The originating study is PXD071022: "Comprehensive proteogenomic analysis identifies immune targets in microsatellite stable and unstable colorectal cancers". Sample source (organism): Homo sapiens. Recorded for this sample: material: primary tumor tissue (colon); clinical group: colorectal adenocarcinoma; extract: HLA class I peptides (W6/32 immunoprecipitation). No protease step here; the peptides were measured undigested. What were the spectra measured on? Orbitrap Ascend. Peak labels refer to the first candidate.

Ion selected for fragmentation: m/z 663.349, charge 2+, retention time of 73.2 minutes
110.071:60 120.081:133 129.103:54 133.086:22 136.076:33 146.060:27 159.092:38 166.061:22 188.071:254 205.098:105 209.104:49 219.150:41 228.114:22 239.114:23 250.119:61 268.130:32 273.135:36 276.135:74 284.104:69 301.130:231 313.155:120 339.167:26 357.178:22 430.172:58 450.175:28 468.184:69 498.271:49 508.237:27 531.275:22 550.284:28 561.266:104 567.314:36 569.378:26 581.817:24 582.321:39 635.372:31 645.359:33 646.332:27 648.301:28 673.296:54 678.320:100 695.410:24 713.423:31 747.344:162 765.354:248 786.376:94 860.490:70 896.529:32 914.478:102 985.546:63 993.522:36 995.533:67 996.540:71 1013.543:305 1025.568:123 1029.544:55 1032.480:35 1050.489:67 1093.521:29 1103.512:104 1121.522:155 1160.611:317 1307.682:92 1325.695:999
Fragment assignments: precursor 1325.695, b9 1160.611, b8 1013.543, b2 301.130, imm F 120.081, y8 1025.568, y2 313.155, b7 914.478, b6 786.376, b8-18 M+1 996.540, b8-18 995.533, a8 985.546, imm H 110.071, b3 430.172, b5 673.296, b8-18^2+ 498.271, a2 273.135, imm Y 136.076, y7 896.529, y9^2+ 581.817
Best candidate: YHEKDIKVFF, 99%
Modifications: none
Backbone bonds with an ion: 8 of 9
Protein: Procollagen-lysine,2-oxoglutarate 5-dioxygenase 2 (PLOD2, O00469)
Protein's organism: Homo sapiens
Observed mass: 1324.683 Da
Stretches of unproven order: K4-D5